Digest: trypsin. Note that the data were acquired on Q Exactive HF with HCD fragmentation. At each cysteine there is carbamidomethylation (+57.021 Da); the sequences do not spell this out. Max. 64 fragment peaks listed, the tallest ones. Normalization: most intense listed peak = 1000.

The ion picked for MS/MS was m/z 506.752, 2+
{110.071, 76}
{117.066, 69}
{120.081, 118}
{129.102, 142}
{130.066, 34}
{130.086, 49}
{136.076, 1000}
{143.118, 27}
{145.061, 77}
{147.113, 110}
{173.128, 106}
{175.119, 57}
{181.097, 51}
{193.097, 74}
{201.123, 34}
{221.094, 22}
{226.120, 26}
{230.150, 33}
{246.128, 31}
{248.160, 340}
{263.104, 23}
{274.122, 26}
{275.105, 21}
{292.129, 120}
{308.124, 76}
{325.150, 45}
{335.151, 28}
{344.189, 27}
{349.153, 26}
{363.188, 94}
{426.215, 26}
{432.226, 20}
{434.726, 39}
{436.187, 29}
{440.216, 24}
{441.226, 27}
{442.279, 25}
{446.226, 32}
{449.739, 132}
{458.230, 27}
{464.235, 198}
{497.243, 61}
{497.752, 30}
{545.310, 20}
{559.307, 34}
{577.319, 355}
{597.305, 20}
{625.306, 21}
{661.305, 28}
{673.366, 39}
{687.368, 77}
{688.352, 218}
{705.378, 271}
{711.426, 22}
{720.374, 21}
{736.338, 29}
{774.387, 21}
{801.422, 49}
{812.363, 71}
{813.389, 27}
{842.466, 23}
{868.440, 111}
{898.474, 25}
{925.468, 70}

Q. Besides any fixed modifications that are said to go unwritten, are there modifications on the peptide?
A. None.

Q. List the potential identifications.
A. {"SGYQLTDTK": "firm, 99%"}

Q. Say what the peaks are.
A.
- imm. Y, 136.076
- y5, 577.319
- y2, 248.160
- y6, 705.378
- y6-17, 688.352
- y4, 464.235
- y1-18, 129.102
- int. YQ, 292.129
- y7, 868.440
- y1, 147.113
- y3, 363.188
- y6-18, 687.368
- b2, 145.061
- b3, 308.124
- int. GY-28, 193.097
- y8, 925.468
- a2, 117.066
- y1-17, 130.086
- y7^2, 434.726
- y5-18, 559.307
- y2-18, 230.150
- y4-18, 446.226
- b4, 436.187
- y6-18^2, 344.189
- y7-17^2, 426.215
- int. GYQ, 349.153
- int. GY, 221.094

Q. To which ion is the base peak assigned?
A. At m/z 136.076: imm. Y, corresponding to the immonium ion of tyrosine.

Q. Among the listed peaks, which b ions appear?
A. b2, b3 and b4.